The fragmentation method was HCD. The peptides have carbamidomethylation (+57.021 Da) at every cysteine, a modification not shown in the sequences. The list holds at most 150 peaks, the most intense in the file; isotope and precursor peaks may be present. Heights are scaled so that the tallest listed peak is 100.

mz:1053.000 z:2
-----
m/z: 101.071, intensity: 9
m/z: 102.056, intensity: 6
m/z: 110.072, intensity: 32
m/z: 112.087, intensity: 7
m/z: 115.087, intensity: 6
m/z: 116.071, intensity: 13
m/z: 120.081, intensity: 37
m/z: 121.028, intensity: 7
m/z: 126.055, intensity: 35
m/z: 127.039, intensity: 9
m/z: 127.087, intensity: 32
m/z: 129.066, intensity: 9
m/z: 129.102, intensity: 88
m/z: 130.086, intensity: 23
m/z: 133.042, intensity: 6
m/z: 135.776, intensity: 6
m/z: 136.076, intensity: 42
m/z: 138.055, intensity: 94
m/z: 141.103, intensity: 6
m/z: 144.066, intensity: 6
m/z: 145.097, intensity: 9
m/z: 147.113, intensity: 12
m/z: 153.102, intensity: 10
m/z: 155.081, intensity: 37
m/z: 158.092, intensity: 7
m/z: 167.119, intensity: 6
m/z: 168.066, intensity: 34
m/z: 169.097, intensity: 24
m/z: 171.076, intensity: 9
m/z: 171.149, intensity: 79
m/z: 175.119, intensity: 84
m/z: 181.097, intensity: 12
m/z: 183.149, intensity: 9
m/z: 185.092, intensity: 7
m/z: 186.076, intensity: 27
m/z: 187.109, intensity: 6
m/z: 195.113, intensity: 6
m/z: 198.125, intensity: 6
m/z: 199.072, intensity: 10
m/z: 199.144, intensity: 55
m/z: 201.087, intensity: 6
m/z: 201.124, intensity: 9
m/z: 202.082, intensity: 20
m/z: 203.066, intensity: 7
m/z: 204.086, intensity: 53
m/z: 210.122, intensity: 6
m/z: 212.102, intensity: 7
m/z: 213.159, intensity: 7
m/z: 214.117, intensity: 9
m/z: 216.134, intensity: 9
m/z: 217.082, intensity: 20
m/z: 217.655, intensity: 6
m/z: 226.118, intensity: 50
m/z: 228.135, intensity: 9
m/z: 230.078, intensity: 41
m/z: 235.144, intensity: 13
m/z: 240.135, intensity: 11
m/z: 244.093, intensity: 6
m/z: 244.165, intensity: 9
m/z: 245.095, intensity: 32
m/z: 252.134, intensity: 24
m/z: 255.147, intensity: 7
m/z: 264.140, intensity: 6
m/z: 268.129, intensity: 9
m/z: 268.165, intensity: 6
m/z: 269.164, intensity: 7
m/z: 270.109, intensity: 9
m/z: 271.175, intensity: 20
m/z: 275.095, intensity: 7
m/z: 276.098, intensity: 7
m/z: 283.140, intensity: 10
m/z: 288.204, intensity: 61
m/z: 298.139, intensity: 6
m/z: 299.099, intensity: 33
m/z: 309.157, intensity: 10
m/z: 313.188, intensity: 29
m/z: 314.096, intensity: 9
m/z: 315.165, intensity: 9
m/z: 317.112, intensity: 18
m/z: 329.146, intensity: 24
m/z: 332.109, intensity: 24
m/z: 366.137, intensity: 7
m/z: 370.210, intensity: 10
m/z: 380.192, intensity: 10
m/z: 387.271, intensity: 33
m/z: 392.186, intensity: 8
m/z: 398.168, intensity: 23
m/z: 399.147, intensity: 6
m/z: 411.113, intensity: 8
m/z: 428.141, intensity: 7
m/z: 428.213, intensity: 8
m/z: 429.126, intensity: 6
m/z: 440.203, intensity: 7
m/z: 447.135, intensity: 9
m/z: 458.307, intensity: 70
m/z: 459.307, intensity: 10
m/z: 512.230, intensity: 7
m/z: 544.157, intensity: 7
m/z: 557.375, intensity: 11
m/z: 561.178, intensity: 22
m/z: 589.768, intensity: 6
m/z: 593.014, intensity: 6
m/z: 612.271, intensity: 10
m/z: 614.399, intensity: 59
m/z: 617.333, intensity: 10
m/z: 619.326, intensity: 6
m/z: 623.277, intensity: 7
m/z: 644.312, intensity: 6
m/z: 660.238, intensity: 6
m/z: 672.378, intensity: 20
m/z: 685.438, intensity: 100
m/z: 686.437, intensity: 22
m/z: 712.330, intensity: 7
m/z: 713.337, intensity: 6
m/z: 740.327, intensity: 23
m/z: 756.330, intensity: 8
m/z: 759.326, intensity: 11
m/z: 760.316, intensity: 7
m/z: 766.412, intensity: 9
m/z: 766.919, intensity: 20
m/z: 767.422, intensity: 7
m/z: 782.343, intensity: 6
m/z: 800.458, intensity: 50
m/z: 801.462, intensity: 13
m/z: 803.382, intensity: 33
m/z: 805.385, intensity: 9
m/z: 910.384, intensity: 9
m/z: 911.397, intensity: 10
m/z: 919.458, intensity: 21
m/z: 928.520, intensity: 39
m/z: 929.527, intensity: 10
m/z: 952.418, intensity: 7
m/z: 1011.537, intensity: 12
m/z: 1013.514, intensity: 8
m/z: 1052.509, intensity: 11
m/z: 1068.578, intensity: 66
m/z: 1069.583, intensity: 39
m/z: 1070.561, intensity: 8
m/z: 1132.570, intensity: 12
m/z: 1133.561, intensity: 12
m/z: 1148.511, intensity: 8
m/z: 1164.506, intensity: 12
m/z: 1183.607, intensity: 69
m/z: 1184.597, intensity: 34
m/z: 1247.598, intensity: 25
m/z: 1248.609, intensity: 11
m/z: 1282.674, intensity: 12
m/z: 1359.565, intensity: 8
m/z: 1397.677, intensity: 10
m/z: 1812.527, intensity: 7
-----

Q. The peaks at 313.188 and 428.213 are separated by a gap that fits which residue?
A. Gap of 115.025 observed, consistent with residue mass 115.027 for aspartate (D).

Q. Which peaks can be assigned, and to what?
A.
  175.119 y1 +R
  288.204 y2 +L
  387.271 y3 +V
  458.307 y4 +A
  557.375 y5 +V
  614.399 y6 +G
  685.438 y7 +A
  800.458 y8 +D
  928.520 y9 +Q
  1132.570 y11 +GM(+15.99)
  1247.598 y12 +D
  199.144 b2 +VV
  313.188 b3 +N
  428.213 b4 +D
  759.326 b7 +SED
  158.092 y1-NH3
  271.175 y2-NH3
  1068.578 y11-CH4SO
  1183.607 y12-CH4SO
  1282.674 y13-CH4SO
  171.149 a2
  228.135 AGV internal
  244.093 DAG internal
  299.099 NDS-H2O internal
  314.096 DSE-H2O internal
  317.112 NDS internal
  329.146 VND internal
  332.109 DSE internal
  447.135 DSED internal
  101.071 imm Q
  102.056 imm E
  112.087 imm R-NH3
  459.307 y4 M+1
  686.437 y7 M+1
  801.462 y8 M+1
  929.527 y9 M+1
  1069.583 y11-CH4SO M+1
  1248.609 y12 M+1

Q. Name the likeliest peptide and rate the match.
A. VVNDSEDVDGM(+15.99)QDAGVAVLR
Match confidence: 0.99

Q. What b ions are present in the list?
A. b2, b3, b4 and b7.

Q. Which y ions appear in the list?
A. y1, y2, y3, y4, y5, y6, y7, y8, y9, y11 and y12.

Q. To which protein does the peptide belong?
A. UDP-glucose:glycoprotein glucosyltransferase 1 (UGGT1, Q9NYU2), residues 534 to 553.